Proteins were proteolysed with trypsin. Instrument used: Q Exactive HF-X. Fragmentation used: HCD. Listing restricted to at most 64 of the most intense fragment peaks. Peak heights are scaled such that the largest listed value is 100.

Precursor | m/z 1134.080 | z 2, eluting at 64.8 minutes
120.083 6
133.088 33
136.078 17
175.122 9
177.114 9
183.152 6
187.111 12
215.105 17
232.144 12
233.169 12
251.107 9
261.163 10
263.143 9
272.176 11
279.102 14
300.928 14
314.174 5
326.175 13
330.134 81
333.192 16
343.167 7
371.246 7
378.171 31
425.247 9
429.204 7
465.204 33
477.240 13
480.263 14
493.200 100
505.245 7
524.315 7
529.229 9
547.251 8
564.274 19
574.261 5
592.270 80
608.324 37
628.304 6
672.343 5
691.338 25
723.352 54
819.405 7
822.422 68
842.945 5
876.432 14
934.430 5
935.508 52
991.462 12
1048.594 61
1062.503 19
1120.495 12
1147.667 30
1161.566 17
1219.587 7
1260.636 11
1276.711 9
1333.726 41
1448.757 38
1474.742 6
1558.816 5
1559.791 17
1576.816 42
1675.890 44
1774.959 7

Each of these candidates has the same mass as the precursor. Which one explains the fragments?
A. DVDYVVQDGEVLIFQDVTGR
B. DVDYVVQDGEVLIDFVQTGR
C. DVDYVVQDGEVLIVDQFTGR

Which one? C, DVDYVVQDGEVLIVDQFTGR. The b and y ions that match come to 20 for A, 20 for B and 23 for C.

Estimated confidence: 0.99
Fragment matches:
imm. F	120.08
imm. Y	136.08
y1+	175.12
a2+	187.11
b2+	215.11
y2+	232.14
int(DY-CO)	251.11
int(YV)	263.14
int(DY)	279.10
b3+	330.13
y3+	333.19
int(VQD)	343.17
int(VDY)	378.17
a4+	465.20
int(VDYV)	477.24
y4+	480.26
b4+	493.20
a5+	564.27
b5-H2O+	574.26
b5+	592.27
y5+	608.32
b6+	691.34
y6+	723.35
b7+	819.41
y7+	822.42
b8+	934.43
y8+	935.51
y9+	1048.59
b10+	1120.50
y10+	1147.67
y11+	1276.71
y12+	1333.73
y13+	1448.76
y14-H2O+	1558.82
y14-NH3+	1559.79
y14+	1576.82
y15+	1675.89
y16+	1774.96